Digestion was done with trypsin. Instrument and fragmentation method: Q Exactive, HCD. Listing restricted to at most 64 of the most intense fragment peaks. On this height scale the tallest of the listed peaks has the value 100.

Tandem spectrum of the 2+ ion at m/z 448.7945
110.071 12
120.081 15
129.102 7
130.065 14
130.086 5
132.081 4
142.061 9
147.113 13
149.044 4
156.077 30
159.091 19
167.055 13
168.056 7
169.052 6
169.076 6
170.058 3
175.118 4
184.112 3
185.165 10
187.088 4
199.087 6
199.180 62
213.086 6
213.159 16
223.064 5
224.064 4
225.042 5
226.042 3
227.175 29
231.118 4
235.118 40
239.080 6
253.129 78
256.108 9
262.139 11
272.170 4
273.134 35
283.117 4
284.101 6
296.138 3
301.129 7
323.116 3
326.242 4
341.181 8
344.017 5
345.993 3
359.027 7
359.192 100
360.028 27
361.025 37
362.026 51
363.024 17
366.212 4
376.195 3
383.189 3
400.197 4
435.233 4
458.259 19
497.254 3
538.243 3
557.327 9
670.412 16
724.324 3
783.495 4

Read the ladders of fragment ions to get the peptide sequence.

The precursor ion at m/z 448.7945 carries charge 2+, so its neutral mass is 895.574 Da.

y ions read from the C-terminal end; the starting point is water plus a proton (19.018):
y1 147.113: +128.095 = K
y2 262.139: +115.026 = D
y3 359.192: +97.053 = P
y4 458.259: +99.067 = V
y5 557.327: +99.068 = V
y6 670.412: +113.085 = L/I
y7 783.495: +113.083 = L/I
Spacing between the final y ion and MH+: 113.09 = L/I

Record: peptide LLLVVPDK, matched; mass 895.574 Da, calculated. The steps do not tell L from I, so the letters chosen there are not shown by the ladders.

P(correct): 99%
Assigned peaks:
147.113  y1
262.139  y2
359.192  y3
458.259  y4
557.327  y5
670.412  y6
783.495  y7
227.175  b2
129.102  y1-H2O
130.086  y1-NH3
341.181  y3-H2O
199.180  a2
326.242  int. LLV